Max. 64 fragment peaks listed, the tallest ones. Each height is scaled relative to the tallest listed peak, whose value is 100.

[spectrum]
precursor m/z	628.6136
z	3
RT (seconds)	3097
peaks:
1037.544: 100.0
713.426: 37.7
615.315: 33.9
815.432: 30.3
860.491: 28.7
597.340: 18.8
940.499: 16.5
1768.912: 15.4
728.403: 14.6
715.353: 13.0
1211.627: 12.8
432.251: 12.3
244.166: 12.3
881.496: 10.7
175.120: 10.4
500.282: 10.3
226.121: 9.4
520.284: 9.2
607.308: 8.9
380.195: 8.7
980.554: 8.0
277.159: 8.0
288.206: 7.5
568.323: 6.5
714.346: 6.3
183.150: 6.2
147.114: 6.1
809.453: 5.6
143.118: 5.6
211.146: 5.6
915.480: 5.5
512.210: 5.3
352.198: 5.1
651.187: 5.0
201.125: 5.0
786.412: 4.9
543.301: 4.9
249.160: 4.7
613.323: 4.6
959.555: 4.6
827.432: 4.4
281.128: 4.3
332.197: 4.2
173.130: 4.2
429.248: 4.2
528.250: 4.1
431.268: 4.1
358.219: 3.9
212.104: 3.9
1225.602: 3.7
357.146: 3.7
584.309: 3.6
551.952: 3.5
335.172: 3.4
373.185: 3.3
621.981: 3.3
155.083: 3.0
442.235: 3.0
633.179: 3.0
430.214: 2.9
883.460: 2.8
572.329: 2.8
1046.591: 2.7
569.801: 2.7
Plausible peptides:
#1 C(+57.02)DQC(+57.02)SLGTFSLDAANPK - confident, 99%
Modified residues: carbamidomethylation on C1 and carbamidomethylation on C4 | Chemical formula: C77H122N22O29S2 | Matched intensity: 20% | Bonds covered: 8 of 16 | Neutral mass: 1882.819 Da
Peak assignments:
147.11	y1+
244.17	y2+
429.25	y4+
500.28	y5+
615.32	y6+
633.18	b5-H2O+
651.19	b5+
728.40	y7+
815.43	y8+

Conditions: organism=Homo sapiens. The study compares the glomerular proteome of two forms of C3 glomerulopathy, dense deposit disease and C3 glomerulonephritis, to explain why deposits appear dense only in dense deposit disease. Glomeruli were laser-microdissected from kidney biopsies of patient cases and controls and analysed by label-free LC-MS/MS. The proteins were cleaved with trypsin.